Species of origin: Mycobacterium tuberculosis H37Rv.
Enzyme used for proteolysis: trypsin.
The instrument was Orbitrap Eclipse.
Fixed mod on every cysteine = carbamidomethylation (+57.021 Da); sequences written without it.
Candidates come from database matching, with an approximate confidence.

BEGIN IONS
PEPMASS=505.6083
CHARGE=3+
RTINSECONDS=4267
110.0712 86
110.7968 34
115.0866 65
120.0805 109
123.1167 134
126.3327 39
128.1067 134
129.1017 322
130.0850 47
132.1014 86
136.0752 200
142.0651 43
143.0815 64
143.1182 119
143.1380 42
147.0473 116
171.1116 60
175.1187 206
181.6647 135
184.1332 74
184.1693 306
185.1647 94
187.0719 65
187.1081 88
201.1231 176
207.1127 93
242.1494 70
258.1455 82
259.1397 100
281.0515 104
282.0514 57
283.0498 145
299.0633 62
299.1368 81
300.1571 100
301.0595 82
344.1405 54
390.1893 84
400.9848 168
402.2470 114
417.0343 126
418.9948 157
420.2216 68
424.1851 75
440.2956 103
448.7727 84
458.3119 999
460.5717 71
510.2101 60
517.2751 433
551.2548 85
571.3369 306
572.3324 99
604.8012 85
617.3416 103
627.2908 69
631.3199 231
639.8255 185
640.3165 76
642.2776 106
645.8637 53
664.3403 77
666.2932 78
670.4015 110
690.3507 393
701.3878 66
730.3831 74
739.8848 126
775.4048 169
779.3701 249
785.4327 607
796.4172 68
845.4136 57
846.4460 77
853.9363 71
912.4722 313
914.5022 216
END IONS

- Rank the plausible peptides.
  {"RVFPAVDVNPSGTR": "very strong, 99%"}

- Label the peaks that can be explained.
  120.0805 b2-NH3(2+); 175.1187 y1; 259.1397 y5(2+); 299.1368 int(NPS); 420.2216 y4; 517.2751 y5; 571.3369 b5; 631.3199 y6; 670.4015 b6; 730.3831 y7; 785.4327 b7; 845.4136 y8